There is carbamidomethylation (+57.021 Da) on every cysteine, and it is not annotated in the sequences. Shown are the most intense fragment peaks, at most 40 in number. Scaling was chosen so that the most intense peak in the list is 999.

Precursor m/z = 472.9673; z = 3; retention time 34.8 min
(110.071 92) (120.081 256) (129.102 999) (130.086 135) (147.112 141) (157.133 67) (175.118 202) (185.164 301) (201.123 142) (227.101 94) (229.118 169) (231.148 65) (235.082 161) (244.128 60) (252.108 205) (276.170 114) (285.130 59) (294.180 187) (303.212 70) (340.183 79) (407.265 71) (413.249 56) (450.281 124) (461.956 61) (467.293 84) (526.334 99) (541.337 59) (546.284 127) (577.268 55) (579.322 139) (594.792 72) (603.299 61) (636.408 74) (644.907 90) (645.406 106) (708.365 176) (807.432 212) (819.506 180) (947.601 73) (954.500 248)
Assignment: KDLLKANVKIFK
Estimated confidence: firm, 99%
Modifications: none | Molecular formula: C67H117N17O16 | Monoisotopic mass: 1415.8864 Da | Mass error: -4.5 ppm | Share of listed intensity explained: 47% | From protein: Malate dehydrogenase, cytoplasmic (MDH1, P40925) | Species: Homo sapiens | Precursor neutral mass: 1415.880 Da | Residues the ladder does not order: A6-K9
Labelled peaks: 147.112 (y1), 294.180 (y2), 407.265 (y3), 819.506 (y7), 947.601 (y8), 644.907 (y11++), 244.128 (b2), 129.102 (y1-H2O), 130.086 (y1-NH3), 276.170 (y2-H2O), 227.101 (b2-NH3), 340.183 (b3-NH3), 467.293 (parent-NH3+++), 413.249 (int(KANV)), 120.081 (F immonium), 645.406 (y11++ isotope)

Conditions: Taxonomy: Homo sapiens. The protease used was trypsin. Fragmentation | HCD.